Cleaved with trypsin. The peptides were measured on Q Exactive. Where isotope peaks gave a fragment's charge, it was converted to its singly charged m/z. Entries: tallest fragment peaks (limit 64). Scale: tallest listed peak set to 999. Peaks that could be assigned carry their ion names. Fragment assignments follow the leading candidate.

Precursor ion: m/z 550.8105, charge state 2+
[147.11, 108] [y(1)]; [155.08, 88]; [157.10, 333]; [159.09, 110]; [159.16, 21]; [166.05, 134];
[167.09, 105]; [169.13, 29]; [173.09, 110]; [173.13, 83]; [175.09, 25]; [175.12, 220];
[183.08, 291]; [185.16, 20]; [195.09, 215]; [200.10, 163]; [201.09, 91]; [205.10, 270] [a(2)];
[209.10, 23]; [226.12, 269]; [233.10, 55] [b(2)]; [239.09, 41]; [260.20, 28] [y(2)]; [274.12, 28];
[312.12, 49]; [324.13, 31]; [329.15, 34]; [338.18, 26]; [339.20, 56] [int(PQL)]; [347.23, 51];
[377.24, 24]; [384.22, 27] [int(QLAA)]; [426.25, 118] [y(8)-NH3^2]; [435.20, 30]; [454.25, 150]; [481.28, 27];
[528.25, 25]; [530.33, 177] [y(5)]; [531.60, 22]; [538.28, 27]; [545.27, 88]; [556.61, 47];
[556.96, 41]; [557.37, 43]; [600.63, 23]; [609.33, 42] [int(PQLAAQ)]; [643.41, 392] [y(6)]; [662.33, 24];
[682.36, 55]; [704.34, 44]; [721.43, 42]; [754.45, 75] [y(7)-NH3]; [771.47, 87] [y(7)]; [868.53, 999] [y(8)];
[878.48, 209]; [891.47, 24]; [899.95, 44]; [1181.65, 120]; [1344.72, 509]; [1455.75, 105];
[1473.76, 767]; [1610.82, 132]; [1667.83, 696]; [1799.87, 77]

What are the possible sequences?
TMPQLAAQLK, 0.99